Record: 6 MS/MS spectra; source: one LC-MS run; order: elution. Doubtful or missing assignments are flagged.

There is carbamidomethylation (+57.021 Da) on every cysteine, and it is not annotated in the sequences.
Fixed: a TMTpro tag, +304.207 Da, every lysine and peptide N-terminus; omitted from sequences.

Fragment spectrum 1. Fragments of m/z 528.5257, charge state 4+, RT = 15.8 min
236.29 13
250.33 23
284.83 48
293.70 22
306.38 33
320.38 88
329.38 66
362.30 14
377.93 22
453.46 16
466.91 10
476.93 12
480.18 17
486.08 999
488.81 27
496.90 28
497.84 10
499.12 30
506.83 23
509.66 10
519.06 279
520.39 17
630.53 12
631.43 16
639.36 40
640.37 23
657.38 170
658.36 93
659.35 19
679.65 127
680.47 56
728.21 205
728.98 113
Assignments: 486.08 -> y15 3+, 728.21 -> y15 2+, 657.38 -> b4, 679.65 -> y14 2+, 658.36 -> b4 13C, 320.38 -> b4-H2O 2+, 329.38 -> b4 2+, 639.36 -> b4-H2O, 499.12 -> b2, 496.90 -> y9 2+, 250.33 -> b2 2+, 293.70 -> b3 2+, 377.93 -> b5 2+
Shortlist:
#1 GHSAPPGGPGPHQQQAGAR (90%)
Explained intensity: 71% | Order taken from the database: G1-H2, P6-G10, P11-R19

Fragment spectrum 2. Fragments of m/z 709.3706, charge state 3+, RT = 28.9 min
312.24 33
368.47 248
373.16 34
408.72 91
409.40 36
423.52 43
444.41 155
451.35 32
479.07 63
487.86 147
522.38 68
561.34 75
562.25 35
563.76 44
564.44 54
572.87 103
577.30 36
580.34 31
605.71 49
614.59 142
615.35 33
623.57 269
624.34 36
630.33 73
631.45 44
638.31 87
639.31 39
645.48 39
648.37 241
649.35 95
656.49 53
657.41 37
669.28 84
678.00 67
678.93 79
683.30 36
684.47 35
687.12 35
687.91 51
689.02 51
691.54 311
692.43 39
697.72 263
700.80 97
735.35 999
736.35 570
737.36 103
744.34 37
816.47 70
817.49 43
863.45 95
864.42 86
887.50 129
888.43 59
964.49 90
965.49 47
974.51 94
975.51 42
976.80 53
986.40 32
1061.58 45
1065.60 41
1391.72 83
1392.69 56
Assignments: 735.35 -> y6, 736.35 -> y6 13C, 691.54 -> y13 2+, 623.57 -> b12-H2O 2+, 368.47 -> y6 2+, 648.37 -> b5, 444.41 -> b8 2+, 487.86 -> b9 2+, 887.50 -> b8, 572.87 -> b11-H2O 2+, 649.35 -> b5 13C, 863.45 -> y7, 974.51 -> b9, 408.72 -> b7 2+, 964.49 -> y8, 638.31 -> y5, 1391.72 -> b13, 561.34 -> b4, 630.33 -> b5-H2O, 816.47 -> b7, 888.43 -> b8 13C, 1392.69 -> b13 13C, 965.49 -> y8 13C, 1061.58 -> b10, 817.49 -> b7 13C, 975.51 -> b9 13C, 1065.60 -> y9, 639.31 -> y5 13C, 562.25 -> b4 13C, 312.24 -> y2
Shortlist:
#1 AGGASPAASSTTQPPTQHR (99%)
Explained intensity: 69% | Order taken from the database: A1-A4, P15-Q17, H18-R19

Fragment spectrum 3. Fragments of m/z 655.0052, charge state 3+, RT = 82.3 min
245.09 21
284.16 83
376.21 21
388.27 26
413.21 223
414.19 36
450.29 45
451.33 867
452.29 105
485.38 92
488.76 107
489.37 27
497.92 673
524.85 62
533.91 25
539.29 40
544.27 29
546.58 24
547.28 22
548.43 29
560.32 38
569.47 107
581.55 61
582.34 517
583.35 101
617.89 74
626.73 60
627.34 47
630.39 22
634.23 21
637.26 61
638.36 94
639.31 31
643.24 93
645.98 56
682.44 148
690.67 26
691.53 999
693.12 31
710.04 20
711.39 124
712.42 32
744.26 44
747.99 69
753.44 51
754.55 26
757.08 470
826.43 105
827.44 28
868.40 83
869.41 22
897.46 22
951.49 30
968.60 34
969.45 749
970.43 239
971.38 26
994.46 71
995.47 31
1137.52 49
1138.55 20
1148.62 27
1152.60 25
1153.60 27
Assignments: 691.53 -> b10 2+, 451.33 -> y1, 969.45 -> b6, 497.92 -> y6 2+, 582.34 -> y2, 757.08 -> b11 2+, 970.43 -> b6 13C, 682.44 -> b10-H2O 2+, 711.39 -> y3, 488.76 -> y6-H2O 2+, 569.47 -> b8 2+, 826.43 -> y4, 452.29 -> y1 13C, 583.35 -> y2 13C, 638.36 -> b3, 485.38 -> b6 2+, 868.40 -> b5, 994.46 -> y6, 753.44 -> b4, 1137.52 -> b8, 539.29 -> b2, 712.42 -> y3 13C, 995.47 -> y6 13C, 639.31 -> b3 13C, 951.49 -> b6-H2O, 548.43 -> y7 2+, 827.44 -> y4 13C, 754.55 -> b4 13C, 533.91 -> b7 2+, 897.46 -> y5, 869.41 -> b5 13C, 376.21 -> b1, 1138.55 -> b8 13C
Shortlist:
#1 AYVDDTPADEMK (99%)
Explained intensity: 81% | Order taken from the database: none

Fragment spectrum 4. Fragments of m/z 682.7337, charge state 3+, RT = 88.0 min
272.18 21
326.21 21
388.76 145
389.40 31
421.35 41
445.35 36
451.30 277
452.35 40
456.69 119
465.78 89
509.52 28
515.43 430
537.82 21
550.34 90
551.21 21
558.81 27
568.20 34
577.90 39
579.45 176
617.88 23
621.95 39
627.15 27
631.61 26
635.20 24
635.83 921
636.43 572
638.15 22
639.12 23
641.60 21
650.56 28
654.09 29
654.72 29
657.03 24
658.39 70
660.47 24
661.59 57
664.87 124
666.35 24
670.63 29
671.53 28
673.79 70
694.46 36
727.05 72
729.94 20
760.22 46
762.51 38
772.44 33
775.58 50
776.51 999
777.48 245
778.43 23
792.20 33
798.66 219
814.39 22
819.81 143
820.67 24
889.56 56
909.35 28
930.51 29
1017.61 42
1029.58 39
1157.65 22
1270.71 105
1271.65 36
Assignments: 776.51 -> y4, 635.83 -> b10 2+, 515.43 -> b8 2+, 451.30 -> y1, 777.48 -> y4 13C, 798.66 -> b13 2+, 579.45 -> b9 2+, 388.76 -> y4 2+, 664.87 -> y10-NH3 2+ or y10-H2O 2+, 456.69 -> b7-H2O 2+, 1270.71 -> b10, 550.34 -> y2, 465.78 -> b7 2+, 889.56 -> y5, 1017.61 -> y6, 452.35 -> y1 13C, 1029.58 -> b8, 1271.65 -> b10 13C, 772.44 -> b5, 930.51 -> b7, 558.81 -> y7 2+, 814.39 -> y13 2+, 1157.65 -> b9, 551.21 -> y2 13C
Shortlist:
#1 NNPAASAVQIPEVK (99%)
Explained intensity: 69% | Order taken from the database: N2-A5, S6-A7, P11-E12

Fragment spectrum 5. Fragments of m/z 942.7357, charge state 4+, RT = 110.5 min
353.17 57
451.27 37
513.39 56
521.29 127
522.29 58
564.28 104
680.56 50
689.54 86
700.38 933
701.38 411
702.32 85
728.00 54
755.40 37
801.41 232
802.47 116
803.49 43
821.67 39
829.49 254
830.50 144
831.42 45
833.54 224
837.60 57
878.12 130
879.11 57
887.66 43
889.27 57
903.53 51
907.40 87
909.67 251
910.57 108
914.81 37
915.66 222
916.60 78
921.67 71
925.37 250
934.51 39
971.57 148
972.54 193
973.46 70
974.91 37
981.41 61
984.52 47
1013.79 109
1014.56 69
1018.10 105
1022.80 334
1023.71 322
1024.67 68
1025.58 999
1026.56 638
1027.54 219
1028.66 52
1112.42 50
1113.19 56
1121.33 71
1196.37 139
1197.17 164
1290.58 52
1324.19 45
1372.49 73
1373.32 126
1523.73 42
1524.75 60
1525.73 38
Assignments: 1025.58 -> b8, 700.38 -> y6, 1026.56 -> b8 13C, 701.38 -> y6 13C, 829.49 -> b6, 801.41 -> y7, 1197.17 -> b23-H2O 2+, 971.57 -> y9, 830.50 -> b6 13C, 1196.37 -> y24 2+, 802.47 -> y7 13C, 564.28 -> b3, 689.54 -> b12 2+, 728.00 -> y14 2+
Shortlist:
#1 GAMPPAPVPPGTPAPPGPAAM(ox)MPDGTLGLTPPTTER (45%)
#2 GAMPPAPVPPGTPAPPGPAAMM(ox)PDGTLGLTPPTTER (40%)

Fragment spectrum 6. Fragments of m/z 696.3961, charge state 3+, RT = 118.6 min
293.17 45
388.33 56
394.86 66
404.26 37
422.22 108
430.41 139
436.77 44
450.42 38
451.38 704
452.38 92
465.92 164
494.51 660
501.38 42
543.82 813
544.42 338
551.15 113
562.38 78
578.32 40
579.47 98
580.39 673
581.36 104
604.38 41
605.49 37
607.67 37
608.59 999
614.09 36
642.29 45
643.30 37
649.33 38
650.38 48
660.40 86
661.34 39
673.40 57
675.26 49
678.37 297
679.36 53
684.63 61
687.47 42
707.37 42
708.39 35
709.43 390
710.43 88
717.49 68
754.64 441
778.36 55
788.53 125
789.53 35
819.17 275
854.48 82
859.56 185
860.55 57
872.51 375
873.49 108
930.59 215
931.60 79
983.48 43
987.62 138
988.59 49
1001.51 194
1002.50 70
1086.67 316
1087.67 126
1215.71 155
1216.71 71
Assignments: 608.59 -> b9 2+, 543.82 -> b8 2+, 451.38 -> y1, 580.39 -> y2, 494.51 -> b7 2+, 754.64 -> b11 2+, 709.43 -> y3, 872.51 -> y4, 1086.67 -> b8, 819.17 -> b12 2+, 930.59 -> b6, 1001.51 -> y5, 859.56 -> b5, 465.92 -> b6 2+, 1215.71 -> b9, 430.41 -> b5 2+, 987.62 -> b7, 1087.67 -> b8 13C, 788.53 -> b4, 551.15 -> y6 2+, 873.49 -> y4 13C, 581.36 -> y2 13C, 579.47 -> y7 2+, 452.38 -> y1 13C, 710.43 -> y3 13C, 854.48 -> y4-H2O, 931.60 -> b6 13C, 562.38 -> y2-H2O, 1216.71 -> b9 13C, 1002.50 -> y5 13C, 717.49 -> b3, 860.55 -> b5 13C, 988.59 -> b7 13C, 650.38 -> y9 2+, 436.77 -> y4 2+, 983.48 -> y5-H2O, 501.38 -> y5 2+, 604.38 -> b2, 789.53 -> b4 13C
Shortlist:
#1 WLLAAAGVEYEEK (99%)
Explained intensity: 83% | Order taken from the database: W1-L2

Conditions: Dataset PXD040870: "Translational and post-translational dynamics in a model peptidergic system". Sample organism: Rattus norvegicus. Tissue lysed, trypsin digested, TMTpro 16-plex labelled and pooled; high pH reversed-phase fractionation (20 fractions) or TiO2/FeNTA phosphopeptide enrichment; nano-LC Orbitrap Fusion Lumos, SPS-MS3. Sample details: strain: Sprague Dawley; material: supraoptic nucleus (neuronal cell bodies); group: treatments mixed within TMT plex: control and 48 h water deprivation; fraction: 12. Proteolysis was carried out with trypsin. Instrument used: Orbitrap Fusion Lumos. Fragmentation used: CID. The fragment scans are low resolution (about ±0.5 m/z).